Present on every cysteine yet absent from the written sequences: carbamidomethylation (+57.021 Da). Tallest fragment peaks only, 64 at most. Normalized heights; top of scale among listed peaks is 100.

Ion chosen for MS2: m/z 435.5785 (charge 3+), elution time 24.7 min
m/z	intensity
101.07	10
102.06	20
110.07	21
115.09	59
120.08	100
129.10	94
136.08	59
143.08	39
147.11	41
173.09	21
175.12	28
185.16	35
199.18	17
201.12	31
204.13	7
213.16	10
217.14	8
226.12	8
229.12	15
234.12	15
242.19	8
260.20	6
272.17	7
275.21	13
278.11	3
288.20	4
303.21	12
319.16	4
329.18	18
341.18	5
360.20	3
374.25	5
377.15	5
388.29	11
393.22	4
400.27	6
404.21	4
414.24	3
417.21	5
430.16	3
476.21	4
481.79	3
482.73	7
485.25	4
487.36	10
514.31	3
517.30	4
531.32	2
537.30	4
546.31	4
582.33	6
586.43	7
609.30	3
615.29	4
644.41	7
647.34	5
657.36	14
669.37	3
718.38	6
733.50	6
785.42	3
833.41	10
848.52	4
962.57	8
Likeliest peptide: AAAENDFVVLKK - high
Chemical formula: C59H97N15O18
Monoisotopic mass: 1303.7136 Da
Mass error: +0.1 ppm
Explained intensity: 49%
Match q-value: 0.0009
Source protein: KRT4 protein (KRT4, A4IFP2)
Organism: Bos taurus
Precursor neutral mass: 1303.714 Da
Order not shown by the fragments: none
Peak annotations: 147.11 (y1+), 275.21 (y2+), 388.29 (y3+), 487.36 (y4+), 586.43 (y5+), 733.50 (y6+), 848.52 (y7+), 962.57 (y8+), 481.79 (y8++), 546.31 (y9++), 143.08 (b2+), 129.10 (y1-H2O+), 537.30 (y9-H2O++), 115.09 (a2+), 377.15 (internal NDF), 430.16 (internal AEND), 476.21 (internal NDFV), 102.06 (Imm-E), 120.08 (Imm-F)

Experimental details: The protease used was trypsin. Acquisition instrument: Q Exactive HF.